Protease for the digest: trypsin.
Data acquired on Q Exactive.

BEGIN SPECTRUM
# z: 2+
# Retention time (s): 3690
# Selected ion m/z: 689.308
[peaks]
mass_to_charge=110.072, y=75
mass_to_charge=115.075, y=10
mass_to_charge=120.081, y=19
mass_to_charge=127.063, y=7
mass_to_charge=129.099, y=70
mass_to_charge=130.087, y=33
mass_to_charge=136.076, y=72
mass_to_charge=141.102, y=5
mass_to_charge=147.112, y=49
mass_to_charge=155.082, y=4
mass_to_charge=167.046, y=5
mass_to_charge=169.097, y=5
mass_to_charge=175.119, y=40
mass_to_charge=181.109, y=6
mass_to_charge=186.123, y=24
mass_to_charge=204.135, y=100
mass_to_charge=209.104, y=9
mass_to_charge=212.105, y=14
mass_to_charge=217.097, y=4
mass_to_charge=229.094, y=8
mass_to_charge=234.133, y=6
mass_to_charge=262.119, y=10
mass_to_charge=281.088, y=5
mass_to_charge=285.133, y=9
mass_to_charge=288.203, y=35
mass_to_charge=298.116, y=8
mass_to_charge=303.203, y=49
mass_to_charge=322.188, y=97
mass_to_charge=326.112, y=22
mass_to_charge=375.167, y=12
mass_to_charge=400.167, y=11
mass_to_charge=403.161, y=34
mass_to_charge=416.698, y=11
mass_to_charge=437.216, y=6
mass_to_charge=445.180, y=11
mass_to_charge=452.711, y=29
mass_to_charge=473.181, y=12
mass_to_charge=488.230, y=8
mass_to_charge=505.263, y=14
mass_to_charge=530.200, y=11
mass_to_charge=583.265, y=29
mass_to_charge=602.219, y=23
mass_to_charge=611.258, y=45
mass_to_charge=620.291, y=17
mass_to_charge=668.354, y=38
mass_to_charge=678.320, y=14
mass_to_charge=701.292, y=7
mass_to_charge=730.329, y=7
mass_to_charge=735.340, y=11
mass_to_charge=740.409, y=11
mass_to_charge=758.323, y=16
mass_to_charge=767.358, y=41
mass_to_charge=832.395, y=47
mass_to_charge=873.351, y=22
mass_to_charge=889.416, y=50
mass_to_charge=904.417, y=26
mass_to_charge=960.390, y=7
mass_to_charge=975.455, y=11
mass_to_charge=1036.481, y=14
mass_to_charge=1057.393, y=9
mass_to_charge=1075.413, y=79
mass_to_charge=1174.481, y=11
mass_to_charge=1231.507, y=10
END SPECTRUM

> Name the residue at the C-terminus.
It is lysine (K).

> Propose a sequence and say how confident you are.
[Gln->pyro-Glu]-QQYAHFDSDVGK (prob. 0.99)

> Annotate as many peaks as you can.
147.112 → y1
204.135 → y2
303.203 → y3
505.263 → y5
620.291 → y6
767.358 → y7
904.417 → y8
452.711 → y8²⁺
975.455 → y9
488.230 → y9²⁺
403.161 → b3
611.258 → b5
758.323 → b6
873.351 → b7
960.390 → b8
1075.413 → b9
1174.481 → b10
1231.507 → b11
130.087 → y1-NH3
186.123 → y2-H2O
1057.393 → b9-H2O
212.105 → a2
375.167 → a3
583.265 → a5
730.329 → a6
181.109 → int AH-CO
209.104 → int AH
285.133 → int HF
110.072 → immonium H
120.081 → immonium F
136.076 → immonium Y

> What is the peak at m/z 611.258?
What appears at m/z 611.258 is b5, namely the first 5 residues (QQYAH), charge 1+.

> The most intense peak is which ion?
m/z 204.135 is identified as y2, representing the last 2 residues (GK), charge 1+.